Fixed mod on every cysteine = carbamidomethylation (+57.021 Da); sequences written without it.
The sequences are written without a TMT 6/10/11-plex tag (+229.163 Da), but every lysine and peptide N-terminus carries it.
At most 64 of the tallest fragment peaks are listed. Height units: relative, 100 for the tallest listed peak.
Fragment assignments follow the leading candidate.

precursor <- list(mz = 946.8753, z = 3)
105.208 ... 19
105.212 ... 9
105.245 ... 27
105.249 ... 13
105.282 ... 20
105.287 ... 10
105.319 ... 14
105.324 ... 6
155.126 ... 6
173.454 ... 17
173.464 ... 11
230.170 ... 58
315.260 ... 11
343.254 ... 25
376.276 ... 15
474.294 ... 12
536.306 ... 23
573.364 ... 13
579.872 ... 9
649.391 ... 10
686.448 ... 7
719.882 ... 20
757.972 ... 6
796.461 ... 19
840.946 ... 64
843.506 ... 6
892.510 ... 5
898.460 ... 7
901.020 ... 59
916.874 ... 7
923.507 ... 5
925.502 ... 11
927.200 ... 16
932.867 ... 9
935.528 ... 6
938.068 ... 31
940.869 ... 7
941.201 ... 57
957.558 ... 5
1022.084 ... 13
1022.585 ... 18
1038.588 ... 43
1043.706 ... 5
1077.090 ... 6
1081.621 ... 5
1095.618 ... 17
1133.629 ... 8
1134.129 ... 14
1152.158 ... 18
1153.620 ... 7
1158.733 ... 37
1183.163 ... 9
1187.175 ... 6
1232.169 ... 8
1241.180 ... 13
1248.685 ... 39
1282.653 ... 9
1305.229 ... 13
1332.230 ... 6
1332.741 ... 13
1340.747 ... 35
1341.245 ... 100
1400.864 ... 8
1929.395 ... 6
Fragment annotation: 230.170 (cleaved tag), 315.260 (a1), 343.254 (b1), 376.276 (y1), 474.294 (b2), 536.306 (y2), 573.364 (b3), 579.872 (b6++), 649.391 (y3), 686.448 (b4), 719.882 (y9++), 796.461 (y4), 840.946 (y11++), 843.506 (b10++), 892.510 (b11-NH3++), 898.460 (y12++), 901.020 (b11++), 925.502 (y5), 940.869 (parent-H2O+++), 941.201 (parent-NH3+++), 957.558 (b12++), 1022.084 (b13++), 1022.585 (b13++ M+1), 1038.588 (y6), 1043.706 (b5), 1077.090 (y13++), 1095.618 (b14++), 1133.629 (y14++), 1134.129 (y14++ M+1), 1152.158 (b15++), 1153.620 (y7), 1158.733 (b6), 1183.163 (y15++), 1232.169 (b16++), 1248.685 (y16++), 1282.653 (y8), 1400.864 (b8)
Assignment: IMVIKDIEREDIEFICK
Est. probability: 0.99
Runners-up: -
Modifications: only the fixed ones; Elemental formula: C119[13C]12H219N26[15N]3O35S2; Intensity explained: 62%; Backbone bonds with an ion: 15 of 16; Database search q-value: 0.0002

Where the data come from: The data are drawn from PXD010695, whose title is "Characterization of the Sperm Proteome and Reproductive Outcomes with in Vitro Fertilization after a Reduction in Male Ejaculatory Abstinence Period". Material from Homo sapiens was analysed. The sample: material: sperm from semen; clinical group: normal. Protein cleavage by trypsin. Acquisition: HCD on Orbitrap Fusion.